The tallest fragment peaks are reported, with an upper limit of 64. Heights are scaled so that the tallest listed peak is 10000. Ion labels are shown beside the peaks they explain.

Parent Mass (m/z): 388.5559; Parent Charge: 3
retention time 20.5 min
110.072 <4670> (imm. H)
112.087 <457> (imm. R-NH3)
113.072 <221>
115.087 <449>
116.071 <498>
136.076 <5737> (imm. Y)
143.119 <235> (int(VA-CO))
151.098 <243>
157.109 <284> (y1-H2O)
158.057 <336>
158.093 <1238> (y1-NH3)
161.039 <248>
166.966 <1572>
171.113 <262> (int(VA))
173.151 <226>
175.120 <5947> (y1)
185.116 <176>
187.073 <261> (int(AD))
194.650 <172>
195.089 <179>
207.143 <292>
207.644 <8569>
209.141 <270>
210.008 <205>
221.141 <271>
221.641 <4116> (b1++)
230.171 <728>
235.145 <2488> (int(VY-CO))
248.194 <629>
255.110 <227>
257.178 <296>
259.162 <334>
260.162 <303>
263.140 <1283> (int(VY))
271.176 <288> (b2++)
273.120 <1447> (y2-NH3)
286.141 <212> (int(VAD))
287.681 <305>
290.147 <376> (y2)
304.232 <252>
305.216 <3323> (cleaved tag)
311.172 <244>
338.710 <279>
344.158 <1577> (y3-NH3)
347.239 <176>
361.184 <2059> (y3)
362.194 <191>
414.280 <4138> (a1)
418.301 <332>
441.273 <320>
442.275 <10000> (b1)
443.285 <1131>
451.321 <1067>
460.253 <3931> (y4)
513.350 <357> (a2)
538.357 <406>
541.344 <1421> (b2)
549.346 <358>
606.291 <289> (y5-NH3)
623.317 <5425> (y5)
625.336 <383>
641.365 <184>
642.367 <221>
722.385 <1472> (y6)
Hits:
- (tmtpro)-HVYVADR	99%
Modified residues: a TMTpro tag on the N-terminus | Chemical formula: C46[13C]7H83N13[15N]2O14 | Backbone bonds with an ion: 6 of 6 | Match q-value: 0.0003 | From protein: Pleckstrin homology domain containing, family A member 5 (Plekha5, E9Q6H8) | Residues: 594-600 | Taxon: Mus musculus | Precursor neutral mass: 1162.646 Da

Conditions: The analysed material came from Mus musculus. Medial prefrontal cortex lysed in SDS buffer with protease inhibitors, reduced with DTT, alkylated with iodoacetamide, acetone precipitated, digested, TMT labelled; LC-MS/MS on Orbitrap Fusion Lumos. Recorded for this sample: material: medial prefrontal cortex. The sample was digested using trypsin. The measurements were made on Orbitrap Fusion Lumos.